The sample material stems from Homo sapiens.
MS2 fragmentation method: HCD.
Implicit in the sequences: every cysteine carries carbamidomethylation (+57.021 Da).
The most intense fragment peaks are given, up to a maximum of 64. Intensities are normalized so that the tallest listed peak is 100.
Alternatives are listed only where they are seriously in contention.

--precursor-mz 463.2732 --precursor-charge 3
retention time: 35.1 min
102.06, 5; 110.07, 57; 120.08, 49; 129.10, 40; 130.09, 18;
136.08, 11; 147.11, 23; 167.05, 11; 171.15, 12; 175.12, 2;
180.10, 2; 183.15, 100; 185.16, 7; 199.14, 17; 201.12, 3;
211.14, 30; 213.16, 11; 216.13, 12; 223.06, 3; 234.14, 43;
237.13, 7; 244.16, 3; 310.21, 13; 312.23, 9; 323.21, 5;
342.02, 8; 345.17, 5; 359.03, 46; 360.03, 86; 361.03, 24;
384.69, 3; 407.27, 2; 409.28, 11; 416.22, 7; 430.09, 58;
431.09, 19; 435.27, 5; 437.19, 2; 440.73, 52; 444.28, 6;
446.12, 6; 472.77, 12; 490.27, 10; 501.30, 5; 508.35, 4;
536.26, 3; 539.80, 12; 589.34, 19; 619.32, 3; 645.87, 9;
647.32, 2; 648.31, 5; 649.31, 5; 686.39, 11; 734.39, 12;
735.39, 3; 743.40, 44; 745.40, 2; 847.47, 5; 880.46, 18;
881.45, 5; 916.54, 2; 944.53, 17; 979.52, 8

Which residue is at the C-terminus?
The residue is lysine (K).

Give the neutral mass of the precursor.
1386.798 Da, i.e. (m/z − 1.00728) × 3.

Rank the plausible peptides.
PIVVVHGGGAGPISK [firm, 99%]

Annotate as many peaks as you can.
| m/z | ion |
|---|---|
| 183.15 | a2 |
| 110.07 | imm. H |
| 440.73 | y10^2 |
| 743.40 | y9 |
| 234.14 | y2 |
| 129.10 | y1-H2O |
| 211.14 | b2 |
| 147.11 | y1 |
| 589.34 | y13^2 |
| 130.09 | y1-NH3 |
| 880.46 | y10 |
| 944.53 | b11 |
| 199.14 | internal VV |
| 310.21 | b3 |
| 171.15 | internal VV-CO |
| 539.80 | y12^2 |
| 472.77 | b11^2 |
| 216.13 | y2-H2O |
| 409.28 | b4 |
| 686.39 | y8 |
| 213.16 | internal IV |
| 490.27 | y11^2 |
| 645.87 | y14^2 |
| 312.23 | internal IVV |
| 185.16 | internal IV-CO |
| 237.13 | internal VH |
| 444.28 | y4 |
| 435.27 | internal VVVH |
| 501.30 | y5 |
| 323.21 | b6^2 |
| 508.35 | b5 |
| 201.12 | internal IS |
| 916.54 | a11 |

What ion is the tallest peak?
m/z 183.15 is identified as a2, representing the first 2 residues (PI), charge 1+, minus CO.

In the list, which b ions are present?
b2, b3, b4, b5, b6 and b11.

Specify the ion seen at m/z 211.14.
mz=211.14; ion=b2; description=the first 2 residues (PI), charge 1+

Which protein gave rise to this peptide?
Isoaspartyl peptidase/L-asparaginase (ASRGL1, Q7L266), residues 3 to 17.